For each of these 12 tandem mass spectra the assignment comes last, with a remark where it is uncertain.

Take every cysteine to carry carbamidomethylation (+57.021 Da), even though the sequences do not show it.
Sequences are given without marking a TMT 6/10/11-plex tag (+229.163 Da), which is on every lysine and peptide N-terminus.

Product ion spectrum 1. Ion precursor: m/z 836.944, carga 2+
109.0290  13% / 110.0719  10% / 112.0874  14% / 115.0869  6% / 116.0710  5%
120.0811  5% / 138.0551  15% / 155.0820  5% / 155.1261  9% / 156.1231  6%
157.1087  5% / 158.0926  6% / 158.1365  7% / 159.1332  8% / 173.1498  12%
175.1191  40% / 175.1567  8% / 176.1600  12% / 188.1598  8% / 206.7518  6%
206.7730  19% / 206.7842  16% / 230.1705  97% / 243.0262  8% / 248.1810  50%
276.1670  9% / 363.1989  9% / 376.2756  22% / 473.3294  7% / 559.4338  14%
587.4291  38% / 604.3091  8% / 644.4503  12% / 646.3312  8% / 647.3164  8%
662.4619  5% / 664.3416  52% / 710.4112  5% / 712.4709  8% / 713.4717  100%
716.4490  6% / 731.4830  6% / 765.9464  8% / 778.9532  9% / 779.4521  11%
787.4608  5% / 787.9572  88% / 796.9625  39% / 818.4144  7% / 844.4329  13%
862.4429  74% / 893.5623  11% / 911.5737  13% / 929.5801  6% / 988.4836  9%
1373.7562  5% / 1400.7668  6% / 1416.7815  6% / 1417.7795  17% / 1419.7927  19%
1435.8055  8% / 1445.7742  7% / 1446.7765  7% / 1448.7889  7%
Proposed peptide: KGS[+79.9663]PTPGFSTR - weak, 60%; else KGSPT[+79.9663]PGFSTR - weak, 40%
Localization is not certain.
Assignments (top candidate): 175.1191 (y1) | 276.1670 (y2) | 363.1989 (y3) | 664.3416 (y6) | 862.4429 (y8) | 587.4291 (b1) | 644.4503 (b2) | 157.1087 (y1-H2O) | 158.0926 (y1-NH3) | 646.3312 (y6-H2O) | 647.3164 (y6-NH3) | 844.4329 (y8-H2O) | 988.4836 (y10-H3PO4) | 713.4717 (b3-H3PO4) | 911.5737 (b5-H3PO4) | 559.4338 (a1) | 787.9572 (precursor-H3PO4²⁺) | 155.0820 (int. PG) | 112.0874 (imm. R-NH3) | 120.0811 (imm. F) | 230.1705 (intact tag)

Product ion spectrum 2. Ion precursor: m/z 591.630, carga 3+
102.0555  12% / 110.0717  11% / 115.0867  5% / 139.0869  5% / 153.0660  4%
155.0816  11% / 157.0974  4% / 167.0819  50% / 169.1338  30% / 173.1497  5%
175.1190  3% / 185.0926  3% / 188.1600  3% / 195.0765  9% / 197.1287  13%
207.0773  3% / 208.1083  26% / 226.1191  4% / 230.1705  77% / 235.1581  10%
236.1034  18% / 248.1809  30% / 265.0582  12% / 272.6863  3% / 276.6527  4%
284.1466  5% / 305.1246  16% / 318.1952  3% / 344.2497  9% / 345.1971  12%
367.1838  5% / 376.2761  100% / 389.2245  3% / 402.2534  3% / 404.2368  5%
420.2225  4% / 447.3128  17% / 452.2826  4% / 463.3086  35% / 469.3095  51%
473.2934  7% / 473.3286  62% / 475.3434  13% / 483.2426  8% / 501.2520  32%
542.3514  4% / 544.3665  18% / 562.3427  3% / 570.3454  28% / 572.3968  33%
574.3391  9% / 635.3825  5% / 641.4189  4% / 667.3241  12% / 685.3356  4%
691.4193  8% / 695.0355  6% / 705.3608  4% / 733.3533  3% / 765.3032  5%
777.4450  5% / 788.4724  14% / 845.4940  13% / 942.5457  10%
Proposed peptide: RT[+79.9663]PS[+79.9663]PGPVESK - very strong, 99%
Assignments: 376.2761 (y1) | 463.3086 (y2) | 691.4193 (y4) | 788.4724 (y5) | 845.4940 (y6) | 942.5457 (y7) | 284.1466 (b2²⁺) | 574.3391 (y3-H2O) | 469.3095 (b2-H3PO4) | 235.1581 (b2-H3PO4²⁺) | 733.3533 (b4-H3PO4) | 367.1838 (b4-H3PO4²⁺) | 102.0555 (imm. E) | 230.1705 (intact tag)

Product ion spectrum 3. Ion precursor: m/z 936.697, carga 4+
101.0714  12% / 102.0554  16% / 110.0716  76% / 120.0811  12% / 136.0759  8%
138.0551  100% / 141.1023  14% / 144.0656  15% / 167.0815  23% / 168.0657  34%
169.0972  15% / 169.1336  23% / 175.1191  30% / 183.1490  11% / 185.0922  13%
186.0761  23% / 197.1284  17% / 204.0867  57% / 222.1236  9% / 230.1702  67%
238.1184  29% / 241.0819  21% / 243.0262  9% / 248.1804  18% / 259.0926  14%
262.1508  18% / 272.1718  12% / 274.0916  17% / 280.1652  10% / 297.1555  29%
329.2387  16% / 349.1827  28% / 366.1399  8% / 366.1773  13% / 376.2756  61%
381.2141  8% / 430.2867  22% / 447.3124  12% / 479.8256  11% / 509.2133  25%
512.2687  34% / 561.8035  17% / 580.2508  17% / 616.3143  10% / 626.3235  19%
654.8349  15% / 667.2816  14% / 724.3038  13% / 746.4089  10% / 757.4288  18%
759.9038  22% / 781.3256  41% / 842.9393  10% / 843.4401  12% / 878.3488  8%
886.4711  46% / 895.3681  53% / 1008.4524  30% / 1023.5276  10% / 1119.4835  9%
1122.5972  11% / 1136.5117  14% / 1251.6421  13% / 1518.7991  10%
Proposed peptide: none found

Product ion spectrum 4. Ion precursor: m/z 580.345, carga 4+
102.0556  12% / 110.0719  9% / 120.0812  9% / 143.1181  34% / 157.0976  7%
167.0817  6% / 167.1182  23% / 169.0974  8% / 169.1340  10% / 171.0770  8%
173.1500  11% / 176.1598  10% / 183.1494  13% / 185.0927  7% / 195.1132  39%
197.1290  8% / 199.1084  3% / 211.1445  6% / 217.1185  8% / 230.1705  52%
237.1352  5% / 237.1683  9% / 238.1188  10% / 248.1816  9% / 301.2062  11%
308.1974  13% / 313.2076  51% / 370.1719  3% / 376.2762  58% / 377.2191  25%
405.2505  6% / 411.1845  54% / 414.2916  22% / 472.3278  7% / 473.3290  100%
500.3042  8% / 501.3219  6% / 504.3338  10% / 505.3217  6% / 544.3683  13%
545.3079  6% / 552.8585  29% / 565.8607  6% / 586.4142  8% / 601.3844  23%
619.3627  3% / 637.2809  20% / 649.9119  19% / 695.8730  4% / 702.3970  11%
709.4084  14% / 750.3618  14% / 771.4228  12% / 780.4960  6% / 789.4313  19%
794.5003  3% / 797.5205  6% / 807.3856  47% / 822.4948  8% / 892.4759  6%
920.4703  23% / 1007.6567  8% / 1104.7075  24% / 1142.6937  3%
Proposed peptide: T[+79.9663]PELGIVPPPPIPRPAK as its M+1 isotope - strong, 90%
Assignments: 376.2762 (y1) | 544.3683 (y3) | 797.5205 (y5) | 1007.6567 (y7) | 504.3338 (y7²⁺) | 1104.7075 (y8) | 552.8585 (y8²⁺) | 601.3844 (y9²⁺) | 649.9119 (y10²⁺) | 411.1845 (b1) | 637.2809 (b3) | 750.3618 (b4) | 807.3856 (b5) | 920.4703 (b6) | 780.4960 (y5-NH3) | 709.4084 (b5-H3PO4) | 822.4948 (b6-H3PO4) | 892.4759 (a6) | 308.1974 (int. PPI) | 405.2505 (int. PPPI) | 102.0556 (imm. E) | 230.1705 (intact tag)

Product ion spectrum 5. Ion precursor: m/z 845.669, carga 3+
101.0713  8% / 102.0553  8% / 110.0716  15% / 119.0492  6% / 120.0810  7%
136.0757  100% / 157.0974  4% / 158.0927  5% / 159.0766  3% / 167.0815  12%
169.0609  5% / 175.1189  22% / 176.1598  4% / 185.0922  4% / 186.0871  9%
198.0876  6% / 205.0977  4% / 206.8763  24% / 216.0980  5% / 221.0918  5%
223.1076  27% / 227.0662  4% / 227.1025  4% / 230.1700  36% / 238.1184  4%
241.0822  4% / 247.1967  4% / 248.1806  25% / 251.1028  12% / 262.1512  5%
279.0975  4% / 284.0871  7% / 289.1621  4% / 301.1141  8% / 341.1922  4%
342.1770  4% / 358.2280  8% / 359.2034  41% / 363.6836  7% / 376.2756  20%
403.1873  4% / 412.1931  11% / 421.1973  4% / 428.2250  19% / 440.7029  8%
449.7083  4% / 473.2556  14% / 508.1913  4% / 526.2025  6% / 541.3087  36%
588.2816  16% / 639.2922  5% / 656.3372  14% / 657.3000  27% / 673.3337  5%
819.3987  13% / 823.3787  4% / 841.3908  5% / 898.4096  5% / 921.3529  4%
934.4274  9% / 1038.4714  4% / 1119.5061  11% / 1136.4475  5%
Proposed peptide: unidentified

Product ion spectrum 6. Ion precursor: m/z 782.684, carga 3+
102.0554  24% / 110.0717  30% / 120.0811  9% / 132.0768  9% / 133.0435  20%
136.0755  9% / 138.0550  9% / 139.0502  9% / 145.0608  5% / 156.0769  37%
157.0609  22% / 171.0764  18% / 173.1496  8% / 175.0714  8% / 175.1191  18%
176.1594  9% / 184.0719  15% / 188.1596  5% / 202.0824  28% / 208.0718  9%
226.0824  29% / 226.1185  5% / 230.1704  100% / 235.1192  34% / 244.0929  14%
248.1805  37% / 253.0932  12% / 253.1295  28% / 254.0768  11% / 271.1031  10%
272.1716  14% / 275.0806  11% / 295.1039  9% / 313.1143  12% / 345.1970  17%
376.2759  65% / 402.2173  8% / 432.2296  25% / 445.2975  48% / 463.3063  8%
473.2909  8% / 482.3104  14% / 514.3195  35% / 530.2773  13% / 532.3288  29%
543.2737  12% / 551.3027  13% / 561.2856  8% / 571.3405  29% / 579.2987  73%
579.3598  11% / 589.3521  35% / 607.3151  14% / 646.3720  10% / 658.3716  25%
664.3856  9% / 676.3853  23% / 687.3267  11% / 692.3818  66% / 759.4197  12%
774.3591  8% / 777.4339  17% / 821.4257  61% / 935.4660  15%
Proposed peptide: none found

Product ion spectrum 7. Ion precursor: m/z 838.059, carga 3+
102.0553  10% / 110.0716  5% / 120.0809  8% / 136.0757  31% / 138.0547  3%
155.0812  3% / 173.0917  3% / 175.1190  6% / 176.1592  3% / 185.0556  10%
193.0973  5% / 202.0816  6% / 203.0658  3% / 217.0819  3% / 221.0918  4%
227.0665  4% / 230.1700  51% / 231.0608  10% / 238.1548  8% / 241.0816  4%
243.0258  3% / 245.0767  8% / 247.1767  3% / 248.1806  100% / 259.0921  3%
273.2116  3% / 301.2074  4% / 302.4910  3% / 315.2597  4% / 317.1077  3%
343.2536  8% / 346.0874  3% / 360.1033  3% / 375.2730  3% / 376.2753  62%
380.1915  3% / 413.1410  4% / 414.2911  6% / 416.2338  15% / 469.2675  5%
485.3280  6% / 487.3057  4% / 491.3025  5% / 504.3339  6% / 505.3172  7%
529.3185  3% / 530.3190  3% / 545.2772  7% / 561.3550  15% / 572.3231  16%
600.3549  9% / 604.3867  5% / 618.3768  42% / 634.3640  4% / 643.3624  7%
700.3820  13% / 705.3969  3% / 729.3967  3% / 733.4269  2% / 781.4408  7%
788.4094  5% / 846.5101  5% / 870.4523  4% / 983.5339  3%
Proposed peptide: IGGDAGTS[+79.9663]LNSNDYGYGGQK - weak, 60%; else IGGDAGT[+79.9663]SLNSNDYGYGGQK - very weak, 30%
Localization is not certain.
Assignments (top candidate): 376.2753 (y1) | 504.3339 (y2) | 561.3550 (y3) | 618.3768 (y4) | 781.4408 (y5) | 343.2536 (b1) | 572.3231 (b4) | 643.3624 (b5) | 700.3820 (b6) | 487.3057 (y2-NH3) | 870.4523 (b8-H3PO4) | 983.5339 (b9-H3PO4) | 315.2597 (a1) | 317.1077 (int. SND) | 136.0757 (imm. Y) | 230.1700 (intact tag)

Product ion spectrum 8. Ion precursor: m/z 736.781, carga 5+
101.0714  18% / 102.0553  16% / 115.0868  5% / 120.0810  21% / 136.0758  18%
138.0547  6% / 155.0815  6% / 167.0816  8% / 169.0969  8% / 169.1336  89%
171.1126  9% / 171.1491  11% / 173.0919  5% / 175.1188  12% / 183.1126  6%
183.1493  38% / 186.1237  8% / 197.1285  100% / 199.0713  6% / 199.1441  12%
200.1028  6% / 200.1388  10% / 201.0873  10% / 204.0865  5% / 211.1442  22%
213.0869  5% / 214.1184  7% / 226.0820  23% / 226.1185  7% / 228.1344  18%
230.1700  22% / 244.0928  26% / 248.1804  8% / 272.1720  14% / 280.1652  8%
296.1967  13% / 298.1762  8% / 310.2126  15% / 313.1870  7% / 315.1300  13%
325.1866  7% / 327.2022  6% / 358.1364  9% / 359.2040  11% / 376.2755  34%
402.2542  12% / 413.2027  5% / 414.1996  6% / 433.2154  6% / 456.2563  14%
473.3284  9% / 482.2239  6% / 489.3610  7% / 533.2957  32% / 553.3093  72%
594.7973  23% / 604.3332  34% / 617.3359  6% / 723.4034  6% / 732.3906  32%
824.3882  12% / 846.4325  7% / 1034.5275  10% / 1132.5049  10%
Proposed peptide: unassigned

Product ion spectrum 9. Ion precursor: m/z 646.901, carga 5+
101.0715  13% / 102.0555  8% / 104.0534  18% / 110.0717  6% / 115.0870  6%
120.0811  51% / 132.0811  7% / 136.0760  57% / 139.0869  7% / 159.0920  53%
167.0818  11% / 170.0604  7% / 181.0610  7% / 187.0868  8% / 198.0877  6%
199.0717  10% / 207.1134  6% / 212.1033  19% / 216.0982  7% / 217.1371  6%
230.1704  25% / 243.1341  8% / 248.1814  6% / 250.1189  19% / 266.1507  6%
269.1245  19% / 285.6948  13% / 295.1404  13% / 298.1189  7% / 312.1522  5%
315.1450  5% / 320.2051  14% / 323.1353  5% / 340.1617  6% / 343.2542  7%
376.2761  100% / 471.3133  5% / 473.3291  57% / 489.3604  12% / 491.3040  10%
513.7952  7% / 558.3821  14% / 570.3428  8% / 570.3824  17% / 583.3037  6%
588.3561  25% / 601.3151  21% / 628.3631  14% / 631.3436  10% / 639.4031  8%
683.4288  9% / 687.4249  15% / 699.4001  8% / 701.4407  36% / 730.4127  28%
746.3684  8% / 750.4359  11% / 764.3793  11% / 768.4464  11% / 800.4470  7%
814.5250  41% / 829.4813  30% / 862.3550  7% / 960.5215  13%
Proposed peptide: none found

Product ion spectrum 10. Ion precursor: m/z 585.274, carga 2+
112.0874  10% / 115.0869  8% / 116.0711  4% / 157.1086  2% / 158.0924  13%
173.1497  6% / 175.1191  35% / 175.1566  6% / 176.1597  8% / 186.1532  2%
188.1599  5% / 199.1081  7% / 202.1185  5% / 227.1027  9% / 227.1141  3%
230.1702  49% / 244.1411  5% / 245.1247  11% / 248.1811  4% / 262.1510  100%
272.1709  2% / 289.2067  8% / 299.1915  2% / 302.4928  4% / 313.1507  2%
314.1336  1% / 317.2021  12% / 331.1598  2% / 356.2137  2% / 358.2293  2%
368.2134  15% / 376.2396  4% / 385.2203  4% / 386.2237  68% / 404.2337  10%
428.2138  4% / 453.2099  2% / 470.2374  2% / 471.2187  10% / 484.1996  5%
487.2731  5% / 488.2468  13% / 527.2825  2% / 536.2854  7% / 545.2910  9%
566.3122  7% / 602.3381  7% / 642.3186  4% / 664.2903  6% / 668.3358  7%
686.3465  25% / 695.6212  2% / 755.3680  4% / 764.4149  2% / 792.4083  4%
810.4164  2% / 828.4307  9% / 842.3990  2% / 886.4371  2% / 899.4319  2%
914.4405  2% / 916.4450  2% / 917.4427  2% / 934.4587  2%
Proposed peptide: SS[+79.9663]PTPESR - very strong, 98%
Assignments: 175.1191 (y1) | 262.1510 (y2) | 488.2468 (y4) | 686.3465 (y6) | 317.2021 (b1) | 484.1996 (b2) | 157.1086 (y1-H2O) | 158.0924 (y1-NH3) | 244.1411 (y2-H2O) | 245.1247 (y2-NH3) | 470.2374 (y4-H2O) | 471.2187 (y4-NH3) | 668.3358 (y6-H2O) | 755.3680 (y7-H3PO4) | 386.2237 (b2-H3PO4) | 664.2903 (b4-H2O) | 810.4164 (b6-H3PO4) | 289.2067 (a1) | 536.2854 (precursor-H3PO4²⁺) | 199.1081 (int. PT) | 227.1027 (int. PE) | 314.1336 (int. PES) | 112.0874 (imm. R-NH3) | 230.1702 (intact tag)

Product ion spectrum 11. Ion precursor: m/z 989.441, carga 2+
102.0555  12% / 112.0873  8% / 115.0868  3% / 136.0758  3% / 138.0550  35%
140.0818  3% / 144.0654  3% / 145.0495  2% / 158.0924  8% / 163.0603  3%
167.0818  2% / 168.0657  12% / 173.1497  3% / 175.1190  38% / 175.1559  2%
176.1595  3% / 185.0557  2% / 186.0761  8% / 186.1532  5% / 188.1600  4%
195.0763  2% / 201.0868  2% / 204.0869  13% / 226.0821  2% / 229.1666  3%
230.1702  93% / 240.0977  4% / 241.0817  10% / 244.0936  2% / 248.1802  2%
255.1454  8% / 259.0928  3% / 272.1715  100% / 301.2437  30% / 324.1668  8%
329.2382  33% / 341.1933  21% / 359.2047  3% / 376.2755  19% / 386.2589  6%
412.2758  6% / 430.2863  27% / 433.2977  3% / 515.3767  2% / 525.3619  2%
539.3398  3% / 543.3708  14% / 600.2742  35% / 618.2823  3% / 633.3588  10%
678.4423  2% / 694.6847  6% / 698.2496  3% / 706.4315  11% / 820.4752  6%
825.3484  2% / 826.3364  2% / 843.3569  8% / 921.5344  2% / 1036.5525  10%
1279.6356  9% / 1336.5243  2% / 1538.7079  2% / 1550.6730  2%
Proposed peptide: unknown

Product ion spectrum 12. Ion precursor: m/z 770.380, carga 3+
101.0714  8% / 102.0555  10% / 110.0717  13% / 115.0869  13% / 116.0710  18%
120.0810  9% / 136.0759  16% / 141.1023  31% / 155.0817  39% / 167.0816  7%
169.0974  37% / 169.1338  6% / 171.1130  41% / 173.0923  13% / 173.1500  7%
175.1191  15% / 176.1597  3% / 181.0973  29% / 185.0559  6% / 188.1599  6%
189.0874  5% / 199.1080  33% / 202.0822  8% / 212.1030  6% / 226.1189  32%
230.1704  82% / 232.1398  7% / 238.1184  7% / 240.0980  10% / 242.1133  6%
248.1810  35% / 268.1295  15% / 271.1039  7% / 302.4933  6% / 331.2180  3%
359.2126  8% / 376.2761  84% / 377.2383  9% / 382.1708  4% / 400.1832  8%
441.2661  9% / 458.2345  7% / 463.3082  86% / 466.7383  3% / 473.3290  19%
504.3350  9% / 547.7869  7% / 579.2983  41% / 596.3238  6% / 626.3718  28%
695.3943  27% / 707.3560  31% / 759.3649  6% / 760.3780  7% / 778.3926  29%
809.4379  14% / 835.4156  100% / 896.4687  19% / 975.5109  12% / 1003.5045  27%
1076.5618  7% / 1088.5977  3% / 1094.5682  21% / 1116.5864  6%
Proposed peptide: not identified

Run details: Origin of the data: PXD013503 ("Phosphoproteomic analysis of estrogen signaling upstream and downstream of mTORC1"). Source organism: Homo sapiens. Note that the instrument was Q Exactive.